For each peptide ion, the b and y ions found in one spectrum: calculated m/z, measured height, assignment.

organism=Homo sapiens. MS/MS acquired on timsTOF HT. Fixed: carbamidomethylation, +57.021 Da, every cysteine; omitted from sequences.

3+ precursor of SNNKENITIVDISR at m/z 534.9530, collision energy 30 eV
262.151 100 y2
375.235 52 y3
490.262 71 y4
573.263 51 b5
589.330 74 y5
687.306 82 b6
702.414 97 y6
800.390 41 b7
803.462 60 y7
901.437 43 b8

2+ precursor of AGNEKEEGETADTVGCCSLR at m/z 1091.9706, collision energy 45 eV
535.266 74 y4
752.318 25 y6
758.332 63 b7
851.386 89 y7
1067.461 29 y9
1425.610 100 y13

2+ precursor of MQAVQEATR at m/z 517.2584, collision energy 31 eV
331.143 68 b3
347.204 100 y3
476.246 45 y4
604.305 49 y5
703.373 51 y6
774.410 82 y7